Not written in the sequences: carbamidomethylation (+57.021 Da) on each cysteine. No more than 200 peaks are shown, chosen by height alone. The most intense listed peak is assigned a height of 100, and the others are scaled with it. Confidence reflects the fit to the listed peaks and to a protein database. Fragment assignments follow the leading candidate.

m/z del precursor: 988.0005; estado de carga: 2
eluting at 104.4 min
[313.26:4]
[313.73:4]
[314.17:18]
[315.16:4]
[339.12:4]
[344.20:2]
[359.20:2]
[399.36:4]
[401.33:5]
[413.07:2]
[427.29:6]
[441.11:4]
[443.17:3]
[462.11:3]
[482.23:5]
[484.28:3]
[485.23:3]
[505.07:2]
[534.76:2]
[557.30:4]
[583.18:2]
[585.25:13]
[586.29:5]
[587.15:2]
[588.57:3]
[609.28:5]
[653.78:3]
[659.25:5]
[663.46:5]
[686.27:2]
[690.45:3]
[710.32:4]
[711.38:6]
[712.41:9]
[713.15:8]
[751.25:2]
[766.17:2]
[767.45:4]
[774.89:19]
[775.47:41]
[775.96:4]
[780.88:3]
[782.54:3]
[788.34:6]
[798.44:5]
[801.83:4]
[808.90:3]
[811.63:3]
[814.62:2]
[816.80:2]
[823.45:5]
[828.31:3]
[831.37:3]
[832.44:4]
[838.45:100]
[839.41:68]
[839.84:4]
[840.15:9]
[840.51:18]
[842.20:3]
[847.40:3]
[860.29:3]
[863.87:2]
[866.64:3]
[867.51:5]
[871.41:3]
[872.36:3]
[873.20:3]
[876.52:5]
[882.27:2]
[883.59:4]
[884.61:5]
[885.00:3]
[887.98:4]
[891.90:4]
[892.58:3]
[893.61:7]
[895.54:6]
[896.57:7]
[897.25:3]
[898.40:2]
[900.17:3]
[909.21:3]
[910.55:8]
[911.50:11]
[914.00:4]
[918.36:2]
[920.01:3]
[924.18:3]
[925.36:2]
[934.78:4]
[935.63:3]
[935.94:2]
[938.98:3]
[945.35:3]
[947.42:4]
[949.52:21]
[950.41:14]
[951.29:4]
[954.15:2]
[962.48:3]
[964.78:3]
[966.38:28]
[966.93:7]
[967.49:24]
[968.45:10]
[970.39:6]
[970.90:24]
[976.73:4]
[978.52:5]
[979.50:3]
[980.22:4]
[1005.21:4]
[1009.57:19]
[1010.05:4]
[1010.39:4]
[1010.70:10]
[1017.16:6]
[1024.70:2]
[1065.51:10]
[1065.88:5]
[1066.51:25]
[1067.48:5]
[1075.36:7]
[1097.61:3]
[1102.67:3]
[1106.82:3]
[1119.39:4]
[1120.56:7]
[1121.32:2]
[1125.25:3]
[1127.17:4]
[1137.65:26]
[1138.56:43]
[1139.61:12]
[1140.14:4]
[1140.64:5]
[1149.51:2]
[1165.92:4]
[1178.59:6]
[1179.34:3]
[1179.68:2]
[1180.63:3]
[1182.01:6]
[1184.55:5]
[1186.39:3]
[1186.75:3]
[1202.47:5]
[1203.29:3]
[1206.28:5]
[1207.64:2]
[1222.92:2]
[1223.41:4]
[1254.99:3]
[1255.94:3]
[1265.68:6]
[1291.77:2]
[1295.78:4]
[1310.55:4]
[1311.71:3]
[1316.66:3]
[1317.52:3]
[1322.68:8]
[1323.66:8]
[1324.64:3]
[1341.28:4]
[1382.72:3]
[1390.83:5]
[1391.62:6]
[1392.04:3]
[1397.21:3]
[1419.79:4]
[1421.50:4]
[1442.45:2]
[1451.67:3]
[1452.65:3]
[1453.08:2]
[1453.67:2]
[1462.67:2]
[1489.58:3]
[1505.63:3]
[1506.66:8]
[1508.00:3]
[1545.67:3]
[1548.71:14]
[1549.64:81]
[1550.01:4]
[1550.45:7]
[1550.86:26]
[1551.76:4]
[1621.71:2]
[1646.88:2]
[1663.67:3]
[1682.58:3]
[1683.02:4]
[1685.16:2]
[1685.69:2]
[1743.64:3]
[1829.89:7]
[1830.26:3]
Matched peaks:
* 314.17 = b3
* 427.29 = b4
* 585.25 = y4
* 586.29 = y4 isotope
* 710.32 = b7
* 774.89 = y14++
* 838.45 = y7
* 839.41 = y7 isotope
* 910.55 = b9
* 949.52 = y8-NH3
* 950.41 = y8-NH3 isotope
* 966.38 = y8
* 1009.57 = b10
* 1065.51 = y9
* 1120.56 = b11-NH3
* 1137.65 = b11
* 1178.59 = y10
* 1265.68 = y11
* 1291.77 = b13
* 1322.68 = y12
* 1323.66 = y12 isotope
* 1390.83 = b14
* 1451.67 = y13
* 1452.65 = y13 isotope
* 1548.71 = y14
Peptide: IEALPEGSLVQPGVCMFK
Probability correct: 99%
Modifications: only the fixed ones | Elemental formula: C88H143N21O26S2 | Calculated monoisotopic mass: 1973.9955 Da | Precursor error: -4.6 ppm | Intensity explained: 31% | Bond coverage: 11 of 17 | Measured neutral mass: 1973.986 Da | Stretches of unproven order: I1-A3, P12-G13, C15-K18

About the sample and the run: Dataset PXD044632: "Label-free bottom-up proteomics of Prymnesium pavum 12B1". The biological material was derived from Prymnesium parvum. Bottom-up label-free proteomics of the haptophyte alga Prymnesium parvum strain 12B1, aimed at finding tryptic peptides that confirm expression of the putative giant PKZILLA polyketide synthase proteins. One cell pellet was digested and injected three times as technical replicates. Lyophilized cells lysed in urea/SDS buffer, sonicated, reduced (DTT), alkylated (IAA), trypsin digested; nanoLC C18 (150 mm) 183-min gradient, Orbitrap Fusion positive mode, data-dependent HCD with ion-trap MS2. The digesting enzyme was trypsin. The instrument was Orbitrap Fusion, and the fragmentation method was CID. Fragments were measured at unit resolution, so match them within 0.5 m/z.